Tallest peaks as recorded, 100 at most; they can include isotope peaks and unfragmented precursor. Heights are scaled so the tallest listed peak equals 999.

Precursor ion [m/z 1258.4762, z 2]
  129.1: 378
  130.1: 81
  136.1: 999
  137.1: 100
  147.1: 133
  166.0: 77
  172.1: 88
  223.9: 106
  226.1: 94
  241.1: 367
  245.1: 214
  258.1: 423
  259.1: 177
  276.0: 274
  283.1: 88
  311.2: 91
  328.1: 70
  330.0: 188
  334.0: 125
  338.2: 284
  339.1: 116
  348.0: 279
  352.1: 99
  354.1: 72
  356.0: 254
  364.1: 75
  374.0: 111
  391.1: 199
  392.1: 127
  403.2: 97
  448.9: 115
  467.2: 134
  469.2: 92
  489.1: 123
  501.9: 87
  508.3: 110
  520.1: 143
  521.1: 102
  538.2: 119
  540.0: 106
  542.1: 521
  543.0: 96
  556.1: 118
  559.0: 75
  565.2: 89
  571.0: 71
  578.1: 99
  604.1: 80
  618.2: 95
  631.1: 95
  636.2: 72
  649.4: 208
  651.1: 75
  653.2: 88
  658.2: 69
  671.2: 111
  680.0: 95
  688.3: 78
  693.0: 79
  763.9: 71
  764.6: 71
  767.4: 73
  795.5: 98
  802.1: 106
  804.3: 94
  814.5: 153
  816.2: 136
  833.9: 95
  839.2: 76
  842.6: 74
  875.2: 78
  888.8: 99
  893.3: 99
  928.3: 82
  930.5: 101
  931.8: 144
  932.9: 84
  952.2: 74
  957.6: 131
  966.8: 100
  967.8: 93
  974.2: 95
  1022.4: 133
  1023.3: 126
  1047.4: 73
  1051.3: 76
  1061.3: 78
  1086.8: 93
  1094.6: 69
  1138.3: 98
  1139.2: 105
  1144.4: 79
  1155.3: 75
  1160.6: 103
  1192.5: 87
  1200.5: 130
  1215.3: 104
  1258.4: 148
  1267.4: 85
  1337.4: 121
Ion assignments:
y1: 147.1
y2: 276.0
y3: 391.1
y4: 520.1
y5: 649.4
y7: 893.3
y8: 1022.4
y11: 1337.4
y16++: 931.8
b2: 172.1
y1-H2O: 129.1
y2-H2O: 258.1
y5-H2O: 631.1
y7-H2O: 875.2
b3-H2O: 241.1
b4-H2O: 354.1
b5-H2O: 469.2
b6-H3PO4: 556.1
b6-H2O: 636.2
b7-H3PO4: 653.2
b10-NH3: 1047.4
Proposed sequence: NGSLDS[Phospho]PGKQDAEDEEDEEDEK
Chance of being right: 0.75
Could also be: NGS[Phospho]LDSPGKQDAEDEEDEEDEK (prob. 0.25)
Same sequence; the site is what is uncertain.
Protein: Nuclear migration protein nudC (Nudc, O35685)
Protein positions: 134-155
Organism: Mus musculus

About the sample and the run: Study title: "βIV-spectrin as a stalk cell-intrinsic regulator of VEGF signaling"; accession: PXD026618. Sample: Mus musculus. Experimental condition: material: endothelial cells; extract: phosphopeptide enrichment, TiO2. For these measurements the instrument was Orbitrap Fusion Lumos. Fragment m/z values are accurate only to about 0.5.